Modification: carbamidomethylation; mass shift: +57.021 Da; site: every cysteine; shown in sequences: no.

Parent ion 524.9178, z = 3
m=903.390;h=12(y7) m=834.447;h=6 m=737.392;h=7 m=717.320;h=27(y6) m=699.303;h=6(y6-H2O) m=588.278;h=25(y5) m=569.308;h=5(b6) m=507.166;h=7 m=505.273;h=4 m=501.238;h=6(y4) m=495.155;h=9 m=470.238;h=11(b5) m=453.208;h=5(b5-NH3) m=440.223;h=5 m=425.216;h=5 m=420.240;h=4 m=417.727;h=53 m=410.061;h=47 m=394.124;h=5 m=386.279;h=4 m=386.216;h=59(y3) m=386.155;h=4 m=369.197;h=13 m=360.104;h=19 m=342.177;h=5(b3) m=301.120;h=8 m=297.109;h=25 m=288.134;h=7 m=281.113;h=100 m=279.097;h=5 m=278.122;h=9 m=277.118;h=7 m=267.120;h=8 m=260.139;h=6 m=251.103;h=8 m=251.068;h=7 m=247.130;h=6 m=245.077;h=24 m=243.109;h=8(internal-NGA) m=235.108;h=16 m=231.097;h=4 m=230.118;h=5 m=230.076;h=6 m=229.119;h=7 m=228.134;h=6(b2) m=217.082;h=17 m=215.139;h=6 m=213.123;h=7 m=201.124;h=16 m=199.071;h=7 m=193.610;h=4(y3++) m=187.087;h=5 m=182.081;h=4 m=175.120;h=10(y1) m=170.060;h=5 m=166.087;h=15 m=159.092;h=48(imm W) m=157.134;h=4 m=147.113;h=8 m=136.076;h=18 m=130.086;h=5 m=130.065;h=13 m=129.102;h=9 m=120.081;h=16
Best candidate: VQNGAVTWESDPNR
Chance of being right: 99%
Modifications: none; Chemical formula: C66H101N21O24; Error: -0.8 ppm; Backbone bonds with an ion: 10 of 13; Taxon: Aspergillus oryzae; Measured neutral mass: 1571.732 Da; Stretches of unproven order: V1-Q2, G4-A5, P12-N13

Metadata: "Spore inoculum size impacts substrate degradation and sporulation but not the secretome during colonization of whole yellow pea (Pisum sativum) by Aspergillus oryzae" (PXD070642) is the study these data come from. Organisms in this study: Lathyrus oleraceus and Aspergillus oryzae RIB40. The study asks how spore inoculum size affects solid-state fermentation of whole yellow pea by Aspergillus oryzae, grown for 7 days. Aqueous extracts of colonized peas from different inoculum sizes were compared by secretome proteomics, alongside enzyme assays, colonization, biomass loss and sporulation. Aqueous extracts of colonized peas; SDC lysis, TCEP/CAA reduction-alkylation, Lys-C/trypsin digestion, C18 cleanup; nanoLC C18 85 min gradient, Orbitrap Exploris 480 DDA HCD, technical triplicates. Sample details: material: aqueous extract of colonized pea; time: 7 days; medium: whole yellow pea (solid-state fermentation). Cleavage enzyme: trypsin. The mass spectrometer used for acquisition was Orbitrap Exploris 480.